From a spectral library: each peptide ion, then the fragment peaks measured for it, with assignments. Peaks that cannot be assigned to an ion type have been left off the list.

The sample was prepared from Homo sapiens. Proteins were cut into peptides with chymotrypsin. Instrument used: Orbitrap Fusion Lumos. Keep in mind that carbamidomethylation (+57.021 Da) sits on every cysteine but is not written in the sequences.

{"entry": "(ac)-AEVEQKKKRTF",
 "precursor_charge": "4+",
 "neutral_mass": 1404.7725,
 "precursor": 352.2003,
 "data": [[523.811,10000,"y8-H2O 2+"],[532.817,8076,"y8 2+"],[102.054,7745,"immonium E"],[459.778,7121,"y7-NH3 2+"],[114.054,7083,"b1"],[459.286,6857,"y7-H2O 2+"],[551.330,6742,"y4"],[679.421,5489,"y5"],[120.080,4918,"immonium F"],[524.302,4726,"y8-NH3 2+"],[404.262,3548,"y6 2+"],[468.299,3177,"y7 2+"]]}
Est. probability: 99%

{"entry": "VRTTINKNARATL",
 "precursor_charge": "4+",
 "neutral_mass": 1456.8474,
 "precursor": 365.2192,
 "data": [[458.269,10000,"b4"],[645.362,5490,"y6"],[571.352,4034,"b5"],[239.149,3037,"b2-NH3"],[440.263,2379,"b4-H2O"],[132.101,2213,"y1"],[531.326,2078,"y5"],[256.176,2059,"b2"],[387.237,1796,"y7 2+"],[385.562,1727,"b10 3+"]]}
Est. probability: 99%